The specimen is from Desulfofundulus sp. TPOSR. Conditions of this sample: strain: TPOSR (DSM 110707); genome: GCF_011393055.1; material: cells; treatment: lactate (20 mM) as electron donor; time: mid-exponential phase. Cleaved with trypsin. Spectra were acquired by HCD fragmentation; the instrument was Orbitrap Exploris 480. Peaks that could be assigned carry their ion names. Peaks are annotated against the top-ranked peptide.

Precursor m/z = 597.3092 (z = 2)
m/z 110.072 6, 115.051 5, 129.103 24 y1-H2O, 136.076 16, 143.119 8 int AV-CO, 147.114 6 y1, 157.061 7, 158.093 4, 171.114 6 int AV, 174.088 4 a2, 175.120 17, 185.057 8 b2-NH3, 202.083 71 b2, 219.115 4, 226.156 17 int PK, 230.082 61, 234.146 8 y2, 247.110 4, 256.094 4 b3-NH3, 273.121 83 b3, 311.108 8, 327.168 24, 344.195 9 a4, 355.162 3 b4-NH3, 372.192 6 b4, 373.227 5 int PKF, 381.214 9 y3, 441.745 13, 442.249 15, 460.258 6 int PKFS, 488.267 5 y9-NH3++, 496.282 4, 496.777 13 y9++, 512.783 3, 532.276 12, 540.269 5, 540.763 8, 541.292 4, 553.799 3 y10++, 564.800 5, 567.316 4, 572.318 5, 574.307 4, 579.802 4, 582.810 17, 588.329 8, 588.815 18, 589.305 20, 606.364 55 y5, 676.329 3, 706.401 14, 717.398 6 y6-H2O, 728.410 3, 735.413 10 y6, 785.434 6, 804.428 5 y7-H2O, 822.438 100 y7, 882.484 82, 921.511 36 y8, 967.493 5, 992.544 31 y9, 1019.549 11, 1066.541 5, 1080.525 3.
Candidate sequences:
#1 SNAVSEPKFSK (0.90)
PTMs: none; Calculated monoisotopic mass: 1192.6088 Da; Precursor error: -4.1 ppm; Share of listed intensity explained: 55%; Precursor neutral mass: 1192.604 Da